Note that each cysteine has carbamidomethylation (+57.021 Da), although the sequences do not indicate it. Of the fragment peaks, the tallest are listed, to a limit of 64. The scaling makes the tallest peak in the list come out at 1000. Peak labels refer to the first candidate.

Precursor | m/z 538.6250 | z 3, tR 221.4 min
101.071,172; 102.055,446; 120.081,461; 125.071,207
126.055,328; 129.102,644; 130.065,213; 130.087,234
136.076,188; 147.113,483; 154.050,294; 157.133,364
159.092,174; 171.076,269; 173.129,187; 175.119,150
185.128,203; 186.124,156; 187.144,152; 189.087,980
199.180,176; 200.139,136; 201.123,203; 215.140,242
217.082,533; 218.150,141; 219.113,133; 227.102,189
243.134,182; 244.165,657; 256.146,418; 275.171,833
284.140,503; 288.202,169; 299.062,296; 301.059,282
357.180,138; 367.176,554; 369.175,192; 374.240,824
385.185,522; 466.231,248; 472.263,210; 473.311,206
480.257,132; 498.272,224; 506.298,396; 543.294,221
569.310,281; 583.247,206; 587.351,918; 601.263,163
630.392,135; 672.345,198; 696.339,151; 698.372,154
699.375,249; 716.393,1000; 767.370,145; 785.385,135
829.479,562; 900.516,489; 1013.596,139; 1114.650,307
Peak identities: immonium E at 102.055 | y1-H2O at 129.102 | y1-NH3 at 130.087 | y1 at 147.113 | LA-CO internal at 157.133 | immonium W at 159.092 | LA internal at 185.128 | TL-CO internal at 187.144 | a2 at 189.087 | y2-H2O at 200.139 | y2-NH3 at 201.123 | TL internal at 215.140 | b2 at 217.082 | y2 at 218.150 | EP internal at 227.102 | LE internal at 243.134 | PW-CO internal at 256.146 | y3 at 275.171 | PW internal at 284.140 | LEN internal at 357.180 | PWT-H2O internal at 367.176 | y4 at 374.240 | PWT internal at 385.185 | y5 at 473.311 | PWTL internal at 498.272 | PWTLA internal at 569.310 | b5-H2O at 583.247 | y6 at 587.351 | b5 at 601.263 | b6-H2O at 696.339 | y7 at 716.393 | b7-H2O at 767.370 | b7 at 785.385 | y8 at 829.479 | y9 at 900.516 | y10 at 1013.596 | y11 at 1114.650
Peptide: SEPWTLALENVVGAK
Reliability: 0.99
Modifications: none | Precursor error: +4.4 ppm | Share of listed intensity explained: 68% | Bonds covered: 12 of 14 | Source protein: Angiotensin-converting enzyme 2 (ACE2, Q9BYF1) | Residues: 563-577 | Species: Homo sapiens | Precursor neutral mass: 1612.853 Da | Order taken from the database: S1-E2, P3-W4

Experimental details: Species of origin: Homo sapiens. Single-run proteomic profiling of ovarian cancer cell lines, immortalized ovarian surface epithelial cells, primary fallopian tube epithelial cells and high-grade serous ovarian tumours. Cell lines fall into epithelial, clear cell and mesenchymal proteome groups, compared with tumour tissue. Recorded for this sample: material: cell line; strain: OVISE. The enzyme used for digestion was trypsin. Peptides were fragmented with HCD.